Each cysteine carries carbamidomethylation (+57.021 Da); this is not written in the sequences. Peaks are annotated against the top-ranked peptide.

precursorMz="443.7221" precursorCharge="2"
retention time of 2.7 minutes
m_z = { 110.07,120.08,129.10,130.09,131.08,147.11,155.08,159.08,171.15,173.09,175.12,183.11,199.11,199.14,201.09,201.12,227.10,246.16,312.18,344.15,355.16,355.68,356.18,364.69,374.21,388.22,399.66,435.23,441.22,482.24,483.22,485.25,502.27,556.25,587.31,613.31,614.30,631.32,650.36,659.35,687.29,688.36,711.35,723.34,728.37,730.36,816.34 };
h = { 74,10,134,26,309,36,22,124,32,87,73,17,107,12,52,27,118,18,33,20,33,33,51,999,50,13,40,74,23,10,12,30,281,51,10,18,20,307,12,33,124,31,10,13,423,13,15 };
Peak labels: 175.12 -> y(1) +R | 246.16 -> y(2) +A | 374.21 -> y(3) +Q | 502.27 -> y(4) +Q | 631.32 -> y(5) +E | 728.37 -> y(6) +P | 364.69 -> y(6)++ | 159.08 -> b(2) +SA | 485.25 -> y(4)-NH3 | 613.31 -> y(5)-H2O | 711.35 -> y(6)-NH3 | 355.68 -> y(6)-H2O++ | 356.18 -> y(6)-NH3++ | 131.08 -> a(2) | 199.11 -> internal PE-CO | 227.10 -> internal PE | 355.16 -> internal PEQ | 483.22 -> internal PEQQ
Peptide call: SAPEQQAR
Match confidence: 0.99
Other candidates: none close
Mods: none | Molecular formula: C35H59N13O14 | Cleavages seen: 6 of 7 | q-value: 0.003 | Protein match: Surfeit locus protein 6 (SURF6, O75683) | Residues: 22-29 | Species: Homo sapiens | Observed mass: 885.430 Da | Cleavage: one end was not made by the enzyme

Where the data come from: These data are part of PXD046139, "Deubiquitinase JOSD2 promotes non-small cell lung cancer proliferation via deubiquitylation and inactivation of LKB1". Sample origin: Homo sapiens. Recorded for this sample: material: cell lysate affinity pull-down. Enzyme: trypsin. Mass spectrometer Q Exactive Plus, fragmentation HCD.